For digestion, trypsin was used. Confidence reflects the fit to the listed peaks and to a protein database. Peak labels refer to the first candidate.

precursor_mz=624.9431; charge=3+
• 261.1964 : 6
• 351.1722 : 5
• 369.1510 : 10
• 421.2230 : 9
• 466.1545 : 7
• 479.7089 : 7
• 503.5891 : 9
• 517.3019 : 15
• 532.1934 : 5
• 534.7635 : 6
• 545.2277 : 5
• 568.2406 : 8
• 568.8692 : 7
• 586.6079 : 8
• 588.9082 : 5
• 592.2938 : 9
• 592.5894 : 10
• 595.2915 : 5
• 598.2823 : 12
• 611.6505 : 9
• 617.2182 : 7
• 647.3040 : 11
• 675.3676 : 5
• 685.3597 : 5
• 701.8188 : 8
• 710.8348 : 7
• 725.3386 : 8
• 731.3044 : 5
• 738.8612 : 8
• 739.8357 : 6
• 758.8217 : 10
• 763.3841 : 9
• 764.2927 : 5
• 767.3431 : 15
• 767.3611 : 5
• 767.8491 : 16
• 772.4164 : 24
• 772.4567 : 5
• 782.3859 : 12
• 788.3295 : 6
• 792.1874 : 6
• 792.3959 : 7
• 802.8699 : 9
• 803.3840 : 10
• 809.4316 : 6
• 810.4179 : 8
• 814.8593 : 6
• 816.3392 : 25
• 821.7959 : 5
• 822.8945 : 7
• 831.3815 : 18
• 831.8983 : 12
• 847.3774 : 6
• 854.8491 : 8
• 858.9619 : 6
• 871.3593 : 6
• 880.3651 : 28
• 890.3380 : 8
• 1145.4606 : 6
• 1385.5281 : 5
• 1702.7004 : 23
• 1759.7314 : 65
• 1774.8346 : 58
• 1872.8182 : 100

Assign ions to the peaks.
  1872.8182 precursor
  1759.7314 y17
  880.3651 y17(2+)
  816.3392 y15(2+)
  772.4164 y7
  1702.7004 y16
  831.3815 y17-H3PO4(2+)
  767.8491 y15-H3PO4(2+) iso1
  517.3019 y4
  767.3431 y15-H3PO4(2+)
  647.3040 y11(2+)
  802.8699 y16-H3PO4(2+)
  421.2230 y8-H3PO4(2+)
  568.2406 y16(3+)
  854.8491 b17-H2O(2+)
  814.8593 b17-H3PO4(2+)
  871.3593 y17-H2O(2+)
  675.3676 y6

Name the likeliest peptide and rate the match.
LGAGGGS(ph)PEKS(ph)PSAQELK (99%)